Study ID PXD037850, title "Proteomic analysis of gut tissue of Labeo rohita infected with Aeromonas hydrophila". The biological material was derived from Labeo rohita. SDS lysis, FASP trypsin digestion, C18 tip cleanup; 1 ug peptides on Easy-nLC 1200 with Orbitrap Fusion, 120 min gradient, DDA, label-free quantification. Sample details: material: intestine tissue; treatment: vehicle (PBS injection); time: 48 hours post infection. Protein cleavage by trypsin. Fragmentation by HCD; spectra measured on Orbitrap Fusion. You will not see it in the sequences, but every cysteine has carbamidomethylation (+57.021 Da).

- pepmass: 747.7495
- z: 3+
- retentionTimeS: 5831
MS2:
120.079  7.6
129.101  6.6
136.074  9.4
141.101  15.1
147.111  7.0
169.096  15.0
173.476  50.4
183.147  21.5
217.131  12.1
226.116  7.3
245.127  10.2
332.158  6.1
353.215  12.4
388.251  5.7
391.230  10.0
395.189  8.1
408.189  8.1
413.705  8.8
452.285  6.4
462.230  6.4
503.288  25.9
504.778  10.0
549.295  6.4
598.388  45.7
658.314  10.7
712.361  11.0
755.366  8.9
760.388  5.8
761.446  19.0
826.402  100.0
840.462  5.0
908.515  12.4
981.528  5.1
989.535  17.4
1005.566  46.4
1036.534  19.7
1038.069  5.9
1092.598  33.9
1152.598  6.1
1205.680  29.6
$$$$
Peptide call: APPPVSYNPILSPFYPLAAVK
Estimated confidence: near certain
Elemental formula: C110H165N23O27
Theoretical neutral mass: 2240.2245 Da
Error: +1.0 ppm
Cleavages seen: 12 of 20
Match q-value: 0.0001
Measured neutral mass: 2240.227 Da
Labelled peaks: 120.079 = F immonium; 129.101 = y1-H2O+; 136.074 = Y immonium; 141.101 = a2+; 147.111 = y1+; 169.096 = b2+; 217.131 = int PF-CO; 245.127 = int PF; 332.158 = int SPF; 353.215 = int PLAA; 388.251 = y4+; 391.230 = int PPPV; 408.189 = int PFY; 452.285 = int PLAAV; 503.288 = y9++; 549.295 = b6+; 598.388 = y6+; 658.314 = int PPVSYN; 712.361 = b7+; 761.446 = y7+; 826.402 = b8+; 908.515 = y8+; 1005.566 = y9+; 1036.534 = b10+; 1092.598 = y10+; 1205.680 = y11+